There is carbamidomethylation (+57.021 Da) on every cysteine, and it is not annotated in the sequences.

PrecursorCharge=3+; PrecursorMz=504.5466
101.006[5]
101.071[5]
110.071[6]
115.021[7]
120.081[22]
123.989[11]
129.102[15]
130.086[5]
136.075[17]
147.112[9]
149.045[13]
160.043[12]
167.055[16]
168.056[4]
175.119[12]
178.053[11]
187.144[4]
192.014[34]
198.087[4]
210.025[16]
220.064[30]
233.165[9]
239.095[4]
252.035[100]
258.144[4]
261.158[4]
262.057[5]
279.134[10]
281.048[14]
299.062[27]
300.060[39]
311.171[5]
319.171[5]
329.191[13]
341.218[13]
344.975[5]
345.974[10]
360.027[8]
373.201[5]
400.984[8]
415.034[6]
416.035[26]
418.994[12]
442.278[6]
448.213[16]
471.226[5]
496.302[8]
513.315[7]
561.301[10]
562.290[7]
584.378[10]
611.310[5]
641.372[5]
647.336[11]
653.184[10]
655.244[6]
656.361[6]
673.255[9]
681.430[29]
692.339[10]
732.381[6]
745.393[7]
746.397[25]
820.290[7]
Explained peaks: 110.071 -> imm H, 120.081 -> imm F, 175.119 -> y1+, 319.171 -> y3+, 448.213 -> y4+, 561.301 -> y5+, 655.244 -> b6-H2O+, 673.255 -> b6+, 692.339 -> y6+, 820.290 -> b7+
Candidates:
1. DHGESFM[Oxidation]MLESGR (90%)
Mods: oxidation on M7
Monoisotopic mass: 1510.6181 Da
Mass error: -0.1 ppm
Backbone bonds with an ion: 6 of 12
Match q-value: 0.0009
Measured neutral mass: 1510.618 Da
Order taken from the database: D1-F6, S11-G12

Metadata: Proteins were subjected to digestion with trypsin. Note that fragments of known charge are reported as if singly charged.